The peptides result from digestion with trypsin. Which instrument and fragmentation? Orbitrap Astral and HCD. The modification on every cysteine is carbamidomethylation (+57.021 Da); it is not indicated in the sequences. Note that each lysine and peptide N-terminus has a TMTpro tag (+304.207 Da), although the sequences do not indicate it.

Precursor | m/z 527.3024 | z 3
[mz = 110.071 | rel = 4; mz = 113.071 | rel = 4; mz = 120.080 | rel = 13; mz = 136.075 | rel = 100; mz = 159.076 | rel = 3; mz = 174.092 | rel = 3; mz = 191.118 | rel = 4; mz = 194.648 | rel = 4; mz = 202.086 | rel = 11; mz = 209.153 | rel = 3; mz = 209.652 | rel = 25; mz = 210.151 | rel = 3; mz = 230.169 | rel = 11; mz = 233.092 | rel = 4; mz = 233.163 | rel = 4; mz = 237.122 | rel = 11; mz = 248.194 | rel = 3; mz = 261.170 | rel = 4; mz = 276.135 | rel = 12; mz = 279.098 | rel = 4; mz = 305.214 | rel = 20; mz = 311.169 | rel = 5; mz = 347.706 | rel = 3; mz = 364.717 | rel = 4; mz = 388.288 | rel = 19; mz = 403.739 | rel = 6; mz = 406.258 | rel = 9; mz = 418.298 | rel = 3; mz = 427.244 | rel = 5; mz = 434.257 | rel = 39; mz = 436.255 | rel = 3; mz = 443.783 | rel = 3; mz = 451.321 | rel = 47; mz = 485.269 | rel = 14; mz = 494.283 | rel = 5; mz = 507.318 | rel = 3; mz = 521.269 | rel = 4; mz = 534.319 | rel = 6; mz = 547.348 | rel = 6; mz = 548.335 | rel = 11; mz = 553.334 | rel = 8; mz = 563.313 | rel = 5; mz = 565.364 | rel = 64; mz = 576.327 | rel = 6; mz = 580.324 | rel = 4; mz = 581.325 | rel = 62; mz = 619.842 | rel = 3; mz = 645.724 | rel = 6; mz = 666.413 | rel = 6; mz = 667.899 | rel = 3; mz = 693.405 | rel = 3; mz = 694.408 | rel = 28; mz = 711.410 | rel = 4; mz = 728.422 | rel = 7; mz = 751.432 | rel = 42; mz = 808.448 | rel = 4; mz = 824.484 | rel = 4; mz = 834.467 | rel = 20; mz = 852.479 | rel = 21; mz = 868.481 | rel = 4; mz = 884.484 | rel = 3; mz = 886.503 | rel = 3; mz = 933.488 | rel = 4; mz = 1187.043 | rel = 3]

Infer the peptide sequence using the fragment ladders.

Converting the precursor at m/z 527.3024 (3+) to neutral mass gives 1578.885 Da.

Beginning at water plus a proton (19.018), read the y ions from the C-terminus:
y1 451.321: +432.303 = K(+304.21)
y2 565.364: +114.043 = N
y3 728.422: +163.058 = Y
y5 886.503: +158.081 = tentatively A + S, or G + T, order unknown
Last y ion to whole peptide (MH+): 693.39 = a gap that this step does not resolve

Series: b; read from: N-terminus; start: a proton (1.007):
b1 434.257: +433.250 = E with the terminal +304.21
b2 581.325: +147.068 = F
b3 694.408: +113.083 = L/I
b4 751.432: +57.024 = G
b5 852.479: +101.047 = T
From the last b ion up to MH+ less water: 709.40 = a gap that this step does not resolve

EFLGTYNK matches; calculated mass 1578.890 Da. The ladders do not distinguish L from I.

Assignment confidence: confident
Fragment annotation: y1 451.32, y2 565.36, y3 728.42, y3²⁺ 364.72, y5 886.50, b1 434.26, b2 581.33, b3 694.41, b4 751.43, b5 852.48, y2-H2O 547.35, y2-NH3 548.34, y5-H2O 868.48, b2-H2O 563.31, b5-H2O 834.47, a1 406.26, a2 553.33, a3 666.41, a5 824.48, internal GT 159.08, Imm-F 120.08, Imm-Y 136.08, tag ion 305.21